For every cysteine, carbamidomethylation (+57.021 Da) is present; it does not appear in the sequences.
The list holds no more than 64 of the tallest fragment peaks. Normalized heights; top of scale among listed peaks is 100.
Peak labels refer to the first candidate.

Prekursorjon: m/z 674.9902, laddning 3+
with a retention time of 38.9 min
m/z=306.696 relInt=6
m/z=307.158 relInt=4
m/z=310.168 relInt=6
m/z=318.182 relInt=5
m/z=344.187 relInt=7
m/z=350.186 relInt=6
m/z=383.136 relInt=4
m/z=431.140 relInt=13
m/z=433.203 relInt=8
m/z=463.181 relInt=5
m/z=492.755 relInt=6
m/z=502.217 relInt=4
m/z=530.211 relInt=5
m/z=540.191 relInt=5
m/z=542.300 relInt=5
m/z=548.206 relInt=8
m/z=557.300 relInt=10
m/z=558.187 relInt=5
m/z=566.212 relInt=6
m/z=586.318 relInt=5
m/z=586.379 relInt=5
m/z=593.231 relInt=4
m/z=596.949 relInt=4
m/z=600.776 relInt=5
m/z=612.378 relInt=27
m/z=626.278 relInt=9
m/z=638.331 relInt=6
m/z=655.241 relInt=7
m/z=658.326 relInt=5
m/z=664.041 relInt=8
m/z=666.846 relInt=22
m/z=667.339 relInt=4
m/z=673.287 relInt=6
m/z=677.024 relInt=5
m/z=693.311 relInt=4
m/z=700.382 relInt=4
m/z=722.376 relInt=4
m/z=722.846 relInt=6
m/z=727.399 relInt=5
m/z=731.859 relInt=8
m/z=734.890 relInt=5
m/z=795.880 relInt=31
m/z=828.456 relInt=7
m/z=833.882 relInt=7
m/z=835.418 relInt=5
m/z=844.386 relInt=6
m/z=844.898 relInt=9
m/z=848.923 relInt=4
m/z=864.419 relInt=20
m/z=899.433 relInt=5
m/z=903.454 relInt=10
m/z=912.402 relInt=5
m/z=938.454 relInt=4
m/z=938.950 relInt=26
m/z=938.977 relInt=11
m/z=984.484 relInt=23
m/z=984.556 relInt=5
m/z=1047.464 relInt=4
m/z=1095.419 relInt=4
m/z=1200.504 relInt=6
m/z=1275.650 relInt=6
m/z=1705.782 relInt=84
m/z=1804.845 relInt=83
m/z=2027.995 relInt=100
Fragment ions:
m/z 612.378: y5
m/z 306.696: y5^2+
m/z 727.399: y6
m/z 984.484: y8
m/z 492.755: y8^2+
m/z 1275.650: y10
m/z 638.331: y10^2+
m/z 666.846: y11^2+
m/z 795.880: y13^2+
m/z 1705.782: y14
m/z 1804.845: y15
m/z 938.454: y16^2+
m/z 318.182: b3
m/z 433.203: b4
m/z 658.326: y11-NH3^2+
m/z 722.846: y12-NH3^2+
m/z 844.386: y14-H2O^2+
m/z 844.898: y14-NH3^2+
m/z 673.287: b6-H2O
m/z 431.140: internal DEEG
Putative peptide: FAVDEEGYKPCDPQVIR - 99%
Modified residues: only the fixed ones
Cleavages seen: 9 of 16
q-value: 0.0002
Residues the ladder does not order: Y8-K9, P10-C11, P13-R17

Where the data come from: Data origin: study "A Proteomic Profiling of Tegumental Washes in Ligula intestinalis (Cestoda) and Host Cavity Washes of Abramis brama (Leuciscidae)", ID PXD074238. Sample details: extract: PBS wash with protease inhibitors. Proteolytic enzyme: trypsin. Mass spectrometer: timsTOF Pro.